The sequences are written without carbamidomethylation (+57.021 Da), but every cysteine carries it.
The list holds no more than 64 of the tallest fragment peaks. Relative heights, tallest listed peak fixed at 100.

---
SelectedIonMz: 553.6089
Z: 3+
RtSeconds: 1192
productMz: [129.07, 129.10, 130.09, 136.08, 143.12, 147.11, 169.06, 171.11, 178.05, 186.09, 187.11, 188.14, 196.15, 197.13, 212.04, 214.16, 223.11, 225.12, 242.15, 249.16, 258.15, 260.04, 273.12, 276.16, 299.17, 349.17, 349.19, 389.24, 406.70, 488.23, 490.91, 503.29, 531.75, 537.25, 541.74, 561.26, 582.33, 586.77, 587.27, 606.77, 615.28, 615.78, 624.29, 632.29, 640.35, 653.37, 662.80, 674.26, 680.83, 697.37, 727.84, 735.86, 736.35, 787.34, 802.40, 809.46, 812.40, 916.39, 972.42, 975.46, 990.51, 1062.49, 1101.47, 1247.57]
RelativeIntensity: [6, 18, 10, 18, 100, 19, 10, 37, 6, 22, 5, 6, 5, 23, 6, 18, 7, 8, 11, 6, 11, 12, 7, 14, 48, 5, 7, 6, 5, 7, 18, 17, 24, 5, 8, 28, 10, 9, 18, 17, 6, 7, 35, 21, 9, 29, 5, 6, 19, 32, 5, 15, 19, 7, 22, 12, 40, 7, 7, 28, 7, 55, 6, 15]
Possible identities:
* GLQLGQSYDGHNIEK (prob. 0.99)
PTMs: none
Precursor error: -0.7 ppm
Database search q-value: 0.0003
Protein match: RNA polymerase alpha subunit C-terminal domain-containing protein (KsCSTR_05280, Q1Q053)
Protein positions: 352-366
Residues whose order the peaks leave open: G1-L2, G5-Q6
Fragment annotation: 129.10: y1-H2O | 130.09: y1-NH3 | 136.08: imm(Y) | 143.12: a2 | 147.11: y1 | 171.11: b2 | 186.09: int(GQ) | 214.16: int(LQ-CO) | 242.15: int(LQ) | 258.15: y2-H2O | 273.12: int(GQS) | 276.16: y2 | 299.17: b3 | 349.19: y6++ | 389.24: y3 | 406.70: y7++ | 488.23: y8++ | 503.29: y4 | 531.75: y9++ | 586.77: y10-H2O++ | 587.27: y10-NH3++ | 615.28: y11-H2O++ | 615.78: y11-NH3++ | 624.29: y11++ | 640.35: y5 | 680.83: y12++ | 697.37: y6 | 735.86: y13-H2O++ | 736.35: y13-NH3++ | 812.40: y7 | 975.46: y8 | 1062.49: y9 | 1247.57: y11

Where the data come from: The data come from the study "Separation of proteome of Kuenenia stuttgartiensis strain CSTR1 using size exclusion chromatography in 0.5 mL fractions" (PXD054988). The biological material was derived from Candidatus Kuenenia stuttgartensis. The sample: run type: fraction series; strain: CSTR1; material: cell extract; extract: size exclusion fraction F3 (0.5 mL); fraction: F3. Cleaved with trypsin. MS2 spectra: HCD, acquired on Orbitrap Fusion.